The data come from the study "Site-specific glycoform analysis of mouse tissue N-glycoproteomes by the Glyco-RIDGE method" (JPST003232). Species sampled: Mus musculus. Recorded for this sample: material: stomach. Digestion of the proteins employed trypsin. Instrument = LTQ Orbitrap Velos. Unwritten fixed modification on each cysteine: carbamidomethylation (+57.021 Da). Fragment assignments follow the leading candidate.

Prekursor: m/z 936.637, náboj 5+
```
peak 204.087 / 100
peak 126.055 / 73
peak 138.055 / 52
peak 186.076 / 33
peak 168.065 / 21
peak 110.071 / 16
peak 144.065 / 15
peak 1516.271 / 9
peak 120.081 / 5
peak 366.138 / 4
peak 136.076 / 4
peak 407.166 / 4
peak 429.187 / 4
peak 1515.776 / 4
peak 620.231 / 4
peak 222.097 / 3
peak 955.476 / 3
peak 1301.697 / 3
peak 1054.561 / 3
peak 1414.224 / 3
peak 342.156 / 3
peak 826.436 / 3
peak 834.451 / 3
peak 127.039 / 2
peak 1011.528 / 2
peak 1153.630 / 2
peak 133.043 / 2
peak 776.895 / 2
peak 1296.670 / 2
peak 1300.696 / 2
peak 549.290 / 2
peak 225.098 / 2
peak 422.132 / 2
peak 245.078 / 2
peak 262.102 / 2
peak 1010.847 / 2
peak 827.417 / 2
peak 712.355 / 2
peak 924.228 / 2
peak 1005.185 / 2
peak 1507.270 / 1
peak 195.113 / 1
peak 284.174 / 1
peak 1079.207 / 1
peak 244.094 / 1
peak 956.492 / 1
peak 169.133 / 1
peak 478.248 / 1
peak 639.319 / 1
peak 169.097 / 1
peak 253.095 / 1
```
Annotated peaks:
y_2 +HK 284.174
y_4 +HQ 549.290
y_5 +Y 712.355
y_11 1296.670
b_3 +FGH 342.156
b_4 +S 429.187
b_6 +PL 639.319
HexNAc fragment 138.055
HexNAc fragment 144.065
HexNAc-2H2O 168.065
HexNAc-H2O 186.076
HexNAc 204.087
HexHexNAc 366.138
Y1^3+ 1010.847
Y0^2+ 1414.224
Y1^2+ 1515.776
int(HS) 225.098
H immonium 110.071
F immonium 120.081
Y immonium 136.076
Y1^2+ isotope 1516.271
Sequences that fit:
#1 FGHSPLINLTGGLSHASDVVLYHQHK with an N-glycan of about 1851 Da, composition not settled, taking the precursor as the M+1 isotope peak (fairly confident)
Observed mass: 4678.149 Da